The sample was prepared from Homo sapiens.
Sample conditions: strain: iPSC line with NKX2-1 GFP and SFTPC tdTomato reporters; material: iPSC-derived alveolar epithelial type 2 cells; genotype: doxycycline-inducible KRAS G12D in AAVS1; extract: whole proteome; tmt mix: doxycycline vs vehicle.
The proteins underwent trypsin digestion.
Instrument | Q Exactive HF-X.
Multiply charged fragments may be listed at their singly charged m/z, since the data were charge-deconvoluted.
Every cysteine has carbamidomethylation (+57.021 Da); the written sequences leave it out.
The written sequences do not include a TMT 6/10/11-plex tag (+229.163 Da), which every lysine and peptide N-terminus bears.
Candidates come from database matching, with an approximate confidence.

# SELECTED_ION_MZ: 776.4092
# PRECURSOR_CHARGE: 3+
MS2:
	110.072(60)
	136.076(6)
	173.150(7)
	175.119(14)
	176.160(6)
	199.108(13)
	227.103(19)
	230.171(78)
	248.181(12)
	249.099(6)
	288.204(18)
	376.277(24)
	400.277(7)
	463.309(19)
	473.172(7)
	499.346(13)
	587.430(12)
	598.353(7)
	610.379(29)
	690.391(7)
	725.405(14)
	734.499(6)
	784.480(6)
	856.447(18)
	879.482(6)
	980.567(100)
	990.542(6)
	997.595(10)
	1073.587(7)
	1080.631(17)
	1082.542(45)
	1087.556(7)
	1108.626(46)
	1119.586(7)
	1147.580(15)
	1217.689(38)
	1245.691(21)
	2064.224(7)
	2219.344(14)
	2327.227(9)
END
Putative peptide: KFMDQHPEMDFSK (confidence 99%)
Formula: C96[13C]12H166N21[15N]3O28S2; Precursor error: -0.0 ppm; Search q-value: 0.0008; Protein's organism: Homo sapiens
Fragment matches: 376.28 [y1], 463.31 [y2], 610.38 [y3], 725.41 [y4], 856.45 [y5], 1082.54 [y7], 587.43 [b1], 734.50 [b2], 980.57 [b4], 1108.63 [b5], 1245.69 [b6], 1080.63 [a5], 1217.69 [a6], 2327.23 [p], 199.11 [int. PE-CO], 227.10 [int. PE], 473.17 [int. PEMD], 110.07 [imm(H)], 230.17 [intact tag]